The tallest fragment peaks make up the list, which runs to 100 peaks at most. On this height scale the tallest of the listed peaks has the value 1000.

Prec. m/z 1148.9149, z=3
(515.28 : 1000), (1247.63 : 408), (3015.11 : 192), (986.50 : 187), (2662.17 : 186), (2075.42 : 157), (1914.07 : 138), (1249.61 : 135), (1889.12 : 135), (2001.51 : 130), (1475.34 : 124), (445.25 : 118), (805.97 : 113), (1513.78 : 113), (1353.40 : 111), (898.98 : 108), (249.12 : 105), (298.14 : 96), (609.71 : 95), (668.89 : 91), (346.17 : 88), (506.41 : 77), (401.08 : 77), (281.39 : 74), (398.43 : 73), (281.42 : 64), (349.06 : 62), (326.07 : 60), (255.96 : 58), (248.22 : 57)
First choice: TFPVPLEEGVSDSLATEIAGALGFTQDAIPEAAK 60%
Neutral mass: 3443.723 Da
Ions assigned:
  249.12 b2
  298.14 int(PEA)
  346.17 b3
  445.25 b4
  515.28 y5
  1247.63 y12

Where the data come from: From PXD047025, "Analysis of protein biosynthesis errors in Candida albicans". Organism of origin: Candida albicans. Conditions of this sample: strain: T0; genotype: wild type; material: cells; medium: YPD; time: exponential phase (OD 1.0-1.5). The protease used was trypsin. The mass spectrometer was Q Exactive.